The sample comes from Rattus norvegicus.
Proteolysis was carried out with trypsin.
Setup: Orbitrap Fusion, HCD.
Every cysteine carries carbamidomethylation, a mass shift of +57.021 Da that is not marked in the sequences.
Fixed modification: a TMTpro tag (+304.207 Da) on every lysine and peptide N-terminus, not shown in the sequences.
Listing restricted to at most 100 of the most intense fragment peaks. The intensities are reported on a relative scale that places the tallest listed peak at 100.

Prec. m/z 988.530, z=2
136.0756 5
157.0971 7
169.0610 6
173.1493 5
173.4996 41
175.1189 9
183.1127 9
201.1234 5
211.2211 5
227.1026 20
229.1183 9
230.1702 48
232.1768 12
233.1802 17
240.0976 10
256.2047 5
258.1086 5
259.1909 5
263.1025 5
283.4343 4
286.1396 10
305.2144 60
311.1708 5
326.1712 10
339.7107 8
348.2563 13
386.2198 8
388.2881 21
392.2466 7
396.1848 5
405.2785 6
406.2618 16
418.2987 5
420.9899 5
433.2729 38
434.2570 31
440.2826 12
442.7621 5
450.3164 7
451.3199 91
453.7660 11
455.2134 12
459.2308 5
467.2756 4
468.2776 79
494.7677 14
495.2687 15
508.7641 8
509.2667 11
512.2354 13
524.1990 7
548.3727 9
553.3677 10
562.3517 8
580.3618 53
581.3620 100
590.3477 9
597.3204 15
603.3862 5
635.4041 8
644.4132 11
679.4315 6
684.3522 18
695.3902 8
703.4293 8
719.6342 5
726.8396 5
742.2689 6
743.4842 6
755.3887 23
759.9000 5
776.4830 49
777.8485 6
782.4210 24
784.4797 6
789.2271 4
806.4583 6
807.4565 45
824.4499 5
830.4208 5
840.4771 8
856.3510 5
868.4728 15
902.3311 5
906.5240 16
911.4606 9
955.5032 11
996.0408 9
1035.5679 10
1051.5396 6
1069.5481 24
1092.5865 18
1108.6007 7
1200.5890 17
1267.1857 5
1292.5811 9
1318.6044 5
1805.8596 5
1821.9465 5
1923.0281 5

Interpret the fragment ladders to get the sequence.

At charge 2+, a precursor m/z of 988.530 gives a neutral mass of 1975.045 Da.

y series (read from the C-terminus; start 19.018, water plus a proton):
y1 451.3199: +432.3021 = K(+304.21)
y2 580.3618: +129.0419 = E
y3 679.4315: +99.0697 = V
y4 776.4830: +97.0515 = P
y? 1108.6007: +332.1177 = a gap, left open
Gap between the last y ion and the whole peptide (MH+): 867.45 = a gap, left open

Start at 1.007 (a proton) and follow the b series from the N-terminus:
b1 434.2570: +433.2497 = E with the terminal +304.21
b2 597.3204: +163.0634 = Y
b3 684.3522: +87.0318 = S
b4 755.3887: +71.0365 = A
b5 868.4728: +113.0841 = L/I
b6 955.5032: +87.0304 = S
b7 1069.5481: +114.0449 = N
b8 1200.5890: +131.0409 = M

Match: EYSALSNMPVEK, calculated mass 1975.058 Da. Caveat: nothing in these steps tells L from I.

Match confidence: fairly confident, 90%
Peak identities: imm Y 136.0756 | intact tag 305.2144 | internal PVE 326.1712 | a1 406.2618 | b1 434.2570 | y1 451.3199 | y2-H2O 562.3517 | y2 580.3618 | b2 597.3204 | y3 679.4315 | b3 684.3522 | b4 755.3887 | y4 776.4830 | a5 840.4771 | b5 868.4728 | b6 955.5032 | b7-H2O 1051.5396 | b7 1069.5481 | y7 1108.6007 | b8 1200.5890